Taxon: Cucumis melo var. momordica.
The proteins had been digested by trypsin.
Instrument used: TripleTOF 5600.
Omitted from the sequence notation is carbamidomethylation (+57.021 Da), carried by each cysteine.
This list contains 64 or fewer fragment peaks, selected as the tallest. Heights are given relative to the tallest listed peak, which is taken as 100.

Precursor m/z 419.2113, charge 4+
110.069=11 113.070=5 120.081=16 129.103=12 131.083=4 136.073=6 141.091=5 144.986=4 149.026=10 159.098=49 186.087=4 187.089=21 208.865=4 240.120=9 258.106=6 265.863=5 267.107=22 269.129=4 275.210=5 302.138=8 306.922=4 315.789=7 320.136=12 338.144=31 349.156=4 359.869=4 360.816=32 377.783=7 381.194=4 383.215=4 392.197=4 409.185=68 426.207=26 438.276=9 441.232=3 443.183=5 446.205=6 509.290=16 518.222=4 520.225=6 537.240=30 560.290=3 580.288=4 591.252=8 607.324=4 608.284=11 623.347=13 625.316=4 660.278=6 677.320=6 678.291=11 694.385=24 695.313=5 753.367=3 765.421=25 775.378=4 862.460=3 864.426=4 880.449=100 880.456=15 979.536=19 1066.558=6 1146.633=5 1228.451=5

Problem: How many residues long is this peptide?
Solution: Residues: 16.

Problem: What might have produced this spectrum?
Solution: HEAAQASVDAANAYKK
Chance of being right: 99%

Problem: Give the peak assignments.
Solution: 275.210 y2+, 438.276 y3+, 623.347 y5+, 694.385 y6+, 765.421 y7+, 383.215 y7++, 880.449 y8+, 979.536 y9+, 1066.558 y10+, 267.107 b2+, 338.144 b3+, 409.185 b4+, 537.240 b5+, 269.129 b5++, 608.284 b6+, 695.313 b7+, 129.103 y1-H2O+, 560.290 y11-H2O++, 320.136 b3-H2O+, 520.225 b5-NH3+, 591.252 b6-NH3+, 678.291 b7-NH3+, 446.205 b9-H2O++, 580.288 a6+, 186.087 int AN, 258.106 int DAA, 110.069 imm(H)

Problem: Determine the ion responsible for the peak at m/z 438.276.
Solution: The signal at m/z 438.276 corresponds to y3+, namely the last 3 residues (YKK), charge 1+.